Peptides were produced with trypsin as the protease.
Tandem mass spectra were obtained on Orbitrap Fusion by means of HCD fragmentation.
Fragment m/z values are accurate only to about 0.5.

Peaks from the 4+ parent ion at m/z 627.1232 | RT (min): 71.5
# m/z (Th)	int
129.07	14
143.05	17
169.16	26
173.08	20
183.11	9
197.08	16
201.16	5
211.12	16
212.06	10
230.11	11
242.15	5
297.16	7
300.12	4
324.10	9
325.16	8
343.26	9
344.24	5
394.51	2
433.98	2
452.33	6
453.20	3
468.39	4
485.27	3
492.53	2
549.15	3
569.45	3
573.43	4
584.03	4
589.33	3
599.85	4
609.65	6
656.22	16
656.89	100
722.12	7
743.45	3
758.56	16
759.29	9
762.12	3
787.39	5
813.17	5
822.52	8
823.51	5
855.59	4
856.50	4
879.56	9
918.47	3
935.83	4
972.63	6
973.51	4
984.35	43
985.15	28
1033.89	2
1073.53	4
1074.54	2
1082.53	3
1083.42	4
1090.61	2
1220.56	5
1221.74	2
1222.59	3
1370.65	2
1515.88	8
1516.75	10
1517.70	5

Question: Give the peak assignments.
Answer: 573.43 y5+, 1220.56 y11+, 1515.88 y14+ +PVV, 822.52 y15++ +K, 935.83 y17++ +LI, 984.35 y18++ +P, 656.89 y18+++, 1033.89 y19++ +V, 143.05 b2+ +AA, 230.11 b3+ +S, 129.07 y1-H2O+, 343.26 y3+ or b4+, 758.56 y14++ or b15-H2O++, 1221.74 y11+ M+1

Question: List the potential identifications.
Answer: AASIPVPLIKPVVFTGKDVTEPVK, probability 0.99